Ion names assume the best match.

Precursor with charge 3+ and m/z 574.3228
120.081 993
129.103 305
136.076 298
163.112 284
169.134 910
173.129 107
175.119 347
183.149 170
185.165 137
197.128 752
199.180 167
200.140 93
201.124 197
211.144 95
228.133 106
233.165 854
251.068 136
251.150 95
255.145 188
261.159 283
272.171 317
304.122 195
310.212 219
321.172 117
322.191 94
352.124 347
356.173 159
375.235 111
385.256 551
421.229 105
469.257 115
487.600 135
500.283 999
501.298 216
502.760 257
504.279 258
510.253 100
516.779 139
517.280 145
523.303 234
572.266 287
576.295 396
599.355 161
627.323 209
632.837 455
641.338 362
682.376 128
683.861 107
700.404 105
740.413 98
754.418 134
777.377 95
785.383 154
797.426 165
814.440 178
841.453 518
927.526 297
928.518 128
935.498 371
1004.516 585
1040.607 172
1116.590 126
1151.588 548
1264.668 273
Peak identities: 120.081 immonium F, 136.076 immonium Y, 169.134 int(PV-CO), 173.129 int(SL-CO), 175.119 y1, 183.149 int(IP-CO), 197.128 int(PV), 201.124 int(SL), 211.144 int(IP), 233.165 a2, 251.150 int(LH), 261.159 b2, 310.212 int(IPV), 321.172 y5 2+, 375.235 y3, 421.229 y7 2+, 487.600 y12 3+, 502.760 y8 2+, 504.279 y4, 576.295 y9 2+, 632.837 y10 2+, 641.338 y5, 682.376 y11 2+, 754.418 y6, 841.453 y7, 1004.516 y8, 1151.588 y9, 1264.668 y10
Putative IDs:
1. FIPVIFYSLHESLR	fairly high
Modified residues: none; Molecular formula: C84H125N19O20; Calculated monoisotopic mass: 1719.9348 Da; From protein: Uncharacterized protein (PMEA_00012513, A0AAU9WVB6); Stretches of unproven order: F1-I2, S12-L13

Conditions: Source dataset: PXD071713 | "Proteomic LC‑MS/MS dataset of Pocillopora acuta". The specimen is from Pocillopora acuta. Experimental condition: material: whole larvae (pool of 10); time: stage 4 settler. Protein digestion was performed with trypsin. The spectra come from Q Exactive HF, and fragmentation was by HCD.